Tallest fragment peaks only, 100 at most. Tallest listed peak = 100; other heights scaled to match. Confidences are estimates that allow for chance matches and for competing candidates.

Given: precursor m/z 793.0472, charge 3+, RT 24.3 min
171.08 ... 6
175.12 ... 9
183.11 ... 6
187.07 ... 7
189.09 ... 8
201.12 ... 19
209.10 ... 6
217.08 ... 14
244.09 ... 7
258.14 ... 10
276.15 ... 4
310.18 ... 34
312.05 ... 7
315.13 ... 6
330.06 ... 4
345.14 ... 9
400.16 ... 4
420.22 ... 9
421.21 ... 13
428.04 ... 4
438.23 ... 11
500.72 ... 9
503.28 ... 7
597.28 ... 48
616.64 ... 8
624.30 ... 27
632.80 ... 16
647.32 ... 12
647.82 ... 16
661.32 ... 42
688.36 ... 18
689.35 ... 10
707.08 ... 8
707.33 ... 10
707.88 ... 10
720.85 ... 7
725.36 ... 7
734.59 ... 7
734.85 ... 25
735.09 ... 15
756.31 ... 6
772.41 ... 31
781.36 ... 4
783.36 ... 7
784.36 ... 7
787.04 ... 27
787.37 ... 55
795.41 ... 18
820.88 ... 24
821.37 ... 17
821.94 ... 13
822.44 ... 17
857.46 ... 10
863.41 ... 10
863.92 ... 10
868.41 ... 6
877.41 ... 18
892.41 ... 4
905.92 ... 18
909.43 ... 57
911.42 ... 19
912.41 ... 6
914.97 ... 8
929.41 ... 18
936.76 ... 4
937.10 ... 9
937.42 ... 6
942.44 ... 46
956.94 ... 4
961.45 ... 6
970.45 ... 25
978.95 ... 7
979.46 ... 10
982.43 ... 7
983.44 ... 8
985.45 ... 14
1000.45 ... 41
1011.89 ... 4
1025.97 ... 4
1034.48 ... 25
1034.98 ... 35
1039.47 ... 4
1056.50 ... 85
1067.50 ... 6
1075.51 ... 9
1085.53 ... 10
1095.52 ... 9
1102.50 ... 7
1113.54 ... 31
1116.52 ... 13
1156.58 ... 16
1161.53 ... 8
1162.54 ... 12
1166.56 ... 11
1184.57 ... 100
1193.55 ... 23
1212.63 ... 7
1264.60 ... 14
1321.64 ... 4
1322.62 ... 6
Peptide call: EVWDRNEAIAHFDGIGEQYK
Confidence in the match: 0.99
Not ruled out: nothing close
Elemental formula: C106H153N29O34 | Calculated monoisotopic mass: 2376.1135 Da | Error: +2.6 ppm | Matched intensity: 63% | Bond coverage: 11 of 19 | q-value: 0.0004 | Protein match: Threonine--tRNA ligase (thrS, B8GZS7) | Protein positions: 142-161 | Protein's organism: Caulobacter vibrioides | Order not fixed by the main ion series: E1-E7, D13-G14, Y19-K20
Assignments:
b_10	1184.57
y_9	1056.50
y_8	909.43
prec-NH3^3	787.37
y_10^2	597.28
b_11^2	661.32
b_8	1000.45
b_18^2 M+1	1034.98
y_2	310.18
b_9	1113.54
y_5	624.30
prec-H2O^3	787.04
b_18^2	1034.48
b_12^2	734.85
b_17^2	970.45
b_14^2	820.88
y_10	1193.55
a_2	201.12
b_16^2	905.92
b_15^2	877.41
b_7	929.41
a_10	1156.58
y_11^2	632.80
y_11	1264.60
y_3-NH3	421.21
b_10-H2O	1166.56
y_3	438.23
y_12^2	689.35
y_3-H2O	420.22
b_8^2	500.72
b_9-H2O	1095.52
b_8-H2O M+1	983.44
b_13-H2O^2	783.36
b_8-H2O	982.43
internal NE	244.09
internal GE	187.07
internal NEA	315.13
b_17-H2O^2	961.45
internal AH	209.10
b_15-H2O^2	868.41
internal HFD	400.16
y_8-NH3	892.41
b_18-NH3^2	1025.97
y_9-NH3	1039.47
b_11	1321.64

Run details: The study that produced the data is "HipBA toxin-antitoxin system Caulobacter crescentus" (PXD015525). The sample was prepared from Caulobacter vibrioides NA1000. The sample: strain: NA1000; material: cells; genotype: wild type; time: exponential phase; medium: PYE; extract: SCX fraction, IMAC phosphopeptide enrichment. For digestion, trypsin was used. Instrument and fragmentation method: Q Exactive, HCD.